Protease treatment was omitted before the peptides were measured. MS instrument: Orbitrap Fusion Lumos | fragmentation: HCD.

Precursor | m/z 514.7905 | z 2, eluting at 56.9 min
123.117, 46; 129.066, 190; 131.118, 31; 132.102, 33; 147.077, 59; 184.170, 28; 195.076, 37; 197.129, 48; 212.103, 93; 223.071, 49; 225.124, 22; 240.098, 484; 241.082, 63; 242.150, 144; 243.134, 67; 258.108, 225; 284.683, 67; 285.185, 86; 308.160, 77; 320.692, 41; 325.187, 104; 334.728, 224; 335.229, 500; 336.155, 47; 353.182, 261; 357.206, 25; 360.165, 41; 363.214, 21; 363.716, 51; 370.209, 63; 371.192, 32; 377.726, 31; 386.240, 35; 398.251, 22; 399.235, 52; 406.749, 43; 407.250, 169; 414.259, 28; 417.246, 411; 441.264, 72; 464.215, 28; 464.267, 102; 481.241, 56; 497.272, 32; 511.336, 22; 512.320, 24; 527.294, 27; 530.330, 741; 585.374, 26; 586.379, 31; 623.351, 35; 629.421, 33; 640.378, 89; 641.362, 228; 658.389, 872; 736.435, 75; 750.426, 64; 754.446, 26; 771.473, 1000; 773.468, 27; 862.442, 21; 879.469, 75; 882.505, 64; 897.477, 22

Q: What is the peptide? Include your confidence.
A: EQLQLREI (prob. 99%)

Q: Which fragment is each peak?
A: [(132.102, "y1"), (240.098, "b2-H2O"), (241.082, "b2-NH3"), (242.150, "QL internal"), (243.134, "y2-H2O"), (258.108, "b2"), (320.692, "y5-H2O²⁺"), (353.182, "b3-H2O"), (370.209, "QLQ internal"), (371.192, "b3"), (377.726, "y6-NH3²⁺"), (386.240, "y6²⁺"), (398.251, "QLR internal"), (399.235, "y3-H2O"), (417.246, "y3"), (441.264, "y7-H2O²⁺"), (481.241, "b4-H2O"), (511.336, "LQLR internal"), (512.320, "y4-H2O"), (527.294, "QLRE internal"), (530.330, "y4"), (640.378, "y5-H2O"), (641.362, "y5-NH3"), (658.389, "y5"), (750.426, "b6-H2O"), (754.446, "y6-NH3"), (771.473, "y6"), (879.469, "b7-H2O"), (882.505, "y7-NH3"), (897.477, "b7")]

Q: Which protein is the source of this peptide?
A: Phosphatidylinositol 4,5-bisphosphate 3-kinase catalytic subunit delta isoform (PIK3CD, O00329), residues 507 to 514.

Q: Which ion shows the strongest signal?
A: m/z 771.473 is labelled y6, which refers to the last 6 residues (LQLREI), charge 1+.